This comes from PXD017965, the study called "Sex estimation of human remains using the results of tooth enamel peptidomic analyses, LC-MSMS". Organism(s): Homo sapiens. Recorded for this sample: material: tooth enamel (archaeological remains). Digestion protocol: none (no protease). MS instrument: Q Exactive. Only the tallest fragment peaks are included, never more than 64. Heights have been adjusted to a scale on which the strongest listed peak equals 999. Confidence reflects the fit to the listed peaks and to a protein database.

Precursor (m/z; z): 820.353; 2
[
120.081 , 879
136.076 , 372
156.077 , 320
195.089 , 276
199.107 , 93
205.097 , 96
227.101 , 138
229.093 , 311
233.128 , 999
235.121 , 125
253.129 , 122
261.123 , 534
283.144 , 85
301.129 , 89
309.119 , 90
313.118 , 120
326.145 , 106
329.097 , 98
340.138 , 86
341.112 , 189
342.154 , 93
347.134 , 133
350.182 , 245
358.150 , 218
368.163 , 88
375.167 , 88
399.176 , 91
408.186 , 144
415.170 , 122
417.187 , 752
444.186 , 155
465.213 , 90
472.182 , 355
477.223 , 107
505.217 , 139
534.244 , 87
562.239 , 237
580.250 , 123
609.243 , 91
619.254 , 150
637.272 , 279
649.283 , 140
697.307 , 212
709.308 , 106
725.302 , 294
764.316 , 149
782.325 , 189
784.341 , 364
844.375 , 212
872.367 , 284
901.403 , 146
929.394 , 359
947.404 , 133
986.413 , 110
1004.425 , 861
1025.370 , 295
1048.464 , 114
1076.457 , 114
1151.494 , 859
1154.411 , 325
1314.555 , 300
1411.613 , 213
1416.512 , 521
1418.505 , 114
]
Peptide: GGNPYFGYFGYHGFG
Confidence: 99%
Also possible: none in contention
Calculated mass: 1638.6892 Da; Explained intensity: 59%; Bond coverage: 9 of 14; Organism: Homo sapiens; Precursor neutral mass: 1638.691 Da
Explained peaks: imm F (120.081) | imm Y (136.076) | internal HG (195.089) | y2-H2O (205.097) | b3 (229.093) | internal PY-CO (233.128) | internal PY (261.123) | internal YH (301.129) | b4-NH3 (309.119) | b4 (326.145) | internal HGF (342.154) | internal GYH (358.150) | internal YFG (368.163) | internal NPY (375.167) | y4-H2O (399.176) | internal GYHG (415.170) | y4 (417.187) | internal PYFG (465.213) | b5-NH3 (472.182) | internal FGYH (505.217) | y5 (580.250) | b6-NH3 (619.254) | y6 (637.272) | y7 (784.341) | y8 (947.404) | y9 (1004.425) | y10 (1151.494) | y11 (1314.555) | y12 (1411.613)